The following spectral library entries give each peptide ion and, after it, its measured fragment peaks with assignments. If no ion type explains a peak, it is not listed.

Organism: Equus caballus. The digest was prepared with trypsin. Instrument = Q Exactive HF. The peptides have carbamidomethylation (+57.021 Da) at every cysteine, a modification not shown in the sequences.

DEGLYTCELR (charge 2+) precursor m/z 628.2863
m/z 136.076 I 95 = immonium Y
m/z 158.093 I 12 = y(1)-NH3
m/z 175.119 I 45 = y(1)
m/z 217.082 I 63 = a(2)
m/z 245.077 I 89 = b(2)
m/z 265.118 I 9 = int. YT
m/z 284.088 I 11 = b(3)-H2O
m/z 288.203 I 26 = y(2)
m/z 290.081 I 5 = int. CE
m/z 302.098 I 92 = b(3)
m/z 417.246 I 5 = y(3)
m/z 577.277 I 21 = y(4)
m/z 678.324 I 67 = y(5)
m/z 823.375 I 9 = y(6)-H2O
m/z 824.368 I 5 = y(6)-NH3
m/z 841.387 I 100 = y(6)
m/z 954.471 I 10 = y(7)
m/z 1011.494 I 39 = y(8)
Estimated confidence: 0.99

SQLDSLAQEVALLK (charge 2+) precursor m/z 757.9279
m/z 130.087 I 8 = y(1)-NH3
m/z 147.114 I 19 = y(1)
m/z 199.072 I 6 = b(2)-NH3
m/z 216.099 I 100 = b(2)
m/z 260.197 I 9 = y(2)
m/z 298.141 I 6 = int. LDS-H2O
m/z 300.156 I 5 = int. EVA
m/z 316.152 I 4 = int. LDS
m/z 329.184 I 6 = b(3)
m/z 357.178 I 6 = int. QLD
m/z 373.282 I 6 = y(3)
m/z 427.186 I 5 = b(4)-NH3
m/z 444.319 I 27 = y(4)
m/z 543.389 I 7 = y(5)
m/z 871.525 I 9 = y(8)
m/z 1071.643 I 6 = y(10)
m/z 1186.672 I 8 = y(11)
m/z 1187.676 I 8 = y(11) iso1
m/z 1299.758 I 7 = y(12)
Estimated confidence: 0.99

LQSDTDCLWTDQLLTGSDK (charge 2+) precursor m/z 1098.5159
m/z 130.087 I 5 = y(1)-NH3
m/z 133.043 I 5 = immonium C(cam)
m/z 147.113 I 11 = y(1)
m/z 159.092 I 11 = immonium W
m/z 199.072 I 9 = int. DT-H2O
m/z 203.067 I 5 = int. SD
m/z 214.155 I 4 = a(2)
m/z 216.099 I 10 = int. QS
m/z 217.083 I 9 = int. DT
m/z 225.124 I 32 = b(2)-NH3
m/z 242.151 I 63 = b(2)
m/z 244.094 I 5 = int. DQ
m/z 246.128 I 12 = int. CL-CO
m/z 262.140 I 15 = y(2)
m/z 274.122 I 10 = int. CL
m/z 276.066 I 4 = int. DC
m/z 286.104 I 9 = int. SDT-H2O
m/z 304.115 I 10 = int. SDT
m/z 329.182 I 12 = b(3)
m/z 345.141 I 13 = int. TDQ
m/z 349.173 I 17 = y(3)
m/z 357.177 I 10 = int. DQL
m/z 361.136 I 11 = int. TGSD
m/z 377.113 I 6 = int. TDC
m/z 388.184 I 14 = y(4)-H2O
m/z 389.150 I 10 = int. DCL
m/z 406.195 I 53 = y(4)
m/z 419.141 I 10 = int. SDTD
m/z 458.225 I 4 = int. TDQL
m/z 489.232 I 11 = y(5)-H2O
m/z 490.197 I 4 = int. TDCL
m/z 507.243 I 100 = y(5)
m/z 620.326 I 65 = y(6)
m/z 733.413 I 26 = y(7)
m/z 844.444 I 16 = y(8)-NH3
m/z 861.470 I 21 = y(8)
m/z 976.499 I 20 = y(9)
m/z 1059.533 I 4 = y(10)-H2O
m/z 1077.546 I 47 = y(10)
m/z 1263.624 I 52 = y(11)
m/z 1376.703 I 15 = y(12)
m/z 1651.759 I 11 = y(14)
Estimated confidence: 0.99

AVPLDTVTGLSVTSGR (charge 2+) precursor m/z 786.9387
m/z 143.118 I 10 = a(2)
m/z 171.113 I 9 = b(2)
m/z 175.120 I 19 = y(1)
m/z 215.114 I 5 = y(2)-NH3
m/z 232.140 I 6 = y(2)
m/z 326.172 I 64 = int. PLD
m/z 403.194 I 7 = y(4)-NH3
m/z 420.221 I 7 = y(4)
m/z 427.220 I 23 = int. PLDT
m/z 519.290 I 5 = y(5)
m/z 606.321 I 27 = y(6)
m/z 719.405 I 6 = y(7)
m/z 776.427 I 50 = y(8)
m/z 877.476 I 100 = y(9)
m/z 976.546 I 29 = y(10)
m/z 1077.595 I 35 = y(11)
m/z 1192.615 I 55 = y(12)
m/z 1305.694 I 17 = y(13)
m/z 1402.749 I 17 = y(14)
Estimated confidence: 0.99

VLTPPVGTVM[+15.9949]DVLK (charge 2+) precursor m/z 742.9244
m/z 130.086 I 44 = y(1)-NH3
m/z 147.113 I 61 = y(1)
m/z 185.165 I 100 = a(2)
m/z 213.160 I 86 = b(2)
m/z 254.150 I 12 = int. PVG
m/z 258.145 I 15 = int. VGT
m/z 260.197 I 14 = y(2)
m/z 314.207 I 15 = b(3)
m/z 359.265 I 9 = y(3)
m/z 551.320 I 10 = int. PPVGTV
m/z 554.324 I 11 = y(11)-CH4SO 2+
m/z 586.323 I 32 = y(11) 2+
m/z 814.461 I 22 = y(8)-CH4SO
m/z 878.461 I 38 = y(8)
m/z 977.540 I 26 = y(9)
m/z 1010.585 I 42 = y(10)-CH4SO
m/z 1074.588 I 39 = y(10)
m/z 1107.648 I 25 = y(11)-CH4SO
m/z 1171.635 I 31 = y(11)
Estimated confidence: 0.99